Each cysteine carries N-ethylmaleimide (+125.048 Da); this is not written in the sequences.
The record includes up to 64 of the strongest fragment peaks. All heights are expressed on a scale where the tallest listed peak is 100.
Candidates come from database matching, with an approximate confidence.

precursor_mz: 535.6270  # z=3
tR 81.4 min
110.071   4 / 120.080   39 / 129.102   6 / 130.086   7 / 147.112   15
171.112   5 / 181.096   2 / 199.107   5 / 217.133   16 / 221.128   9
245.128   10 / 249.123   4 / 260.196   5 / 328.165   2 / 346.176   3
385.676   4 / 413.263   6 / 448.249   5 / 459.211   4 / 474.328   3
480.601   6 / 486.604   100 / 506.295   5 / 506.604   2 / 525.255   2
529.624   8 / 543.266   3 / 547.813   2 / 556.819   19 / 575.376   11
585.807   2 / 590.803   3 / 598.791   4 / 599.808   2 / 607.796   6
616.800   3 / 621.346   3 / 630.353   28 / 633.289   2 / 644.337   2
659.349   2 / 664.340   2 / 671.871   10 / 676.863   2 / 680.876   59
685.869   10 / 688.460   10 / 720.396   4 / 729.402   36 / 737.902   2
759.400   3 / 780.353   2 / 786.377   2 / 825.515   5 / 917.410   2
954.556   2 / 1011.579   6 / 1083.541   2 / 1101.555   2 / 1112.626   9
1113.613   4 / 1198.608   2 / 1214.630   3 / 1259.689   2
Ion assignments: y1 +K 147.112; y2 +I 260.196; y4 +TL 474.328; y5 +T 575.376; y6 +L 688.460; y7 +H 825.515; y7++ 413.263; y8 +E 954.556; y9 +G 1011.579; y9++ 506.295; y10 +T 1112.626; y10++ 556.819; y11 +F 1259.689; y11++ 630.353; y12++ +T 680.876; y13++ +P 729.402; y13+++ 486.604; b2 +FP 245.128; b3 +T 346.176; b7 780.353; b8 +H 917.410; b8++ 459.211; b11++ +LTT 616.800; y1-H2O 129.102; y1-NH3 130.086; y10-H2O++ 547.813; y11-H2O++ 621.346; y12-H2O++ 671.871; y13-H2O++ 720.396; b3-H2O 328.165; b11-H2O++ 607.796; b12-H2O++ 664.340; a2 217.133; parent-H2O+++ 529.624; int. PT-CO 171.112; int. PT-H2O 181.096; int. PT 199.107; int. TF-CO 221.128; int. TF 249.123; int. PTFTGE 633.289; imm H 110.071; imm F 120.080
Proposed peptide: FPTFTGEHLTTLIK [99%]
Chemical formula: C76H117N17O21
Theoretical neutral mass: 1603.8610 Da
Share of listed intensity explained: 87%
Precursor neutral mass: 1603.859 Da

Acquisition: Species listed for the study: Yarrowia lipolytica and Rhodotorula toruloides. Sample details: strain: IFO0880; material: cells; method: label-free data-dependent acquisition, Orbitrap Fusion Lumos. The protein sample was treated with trypsin for digestion. MS/MS fragmentation: HCD.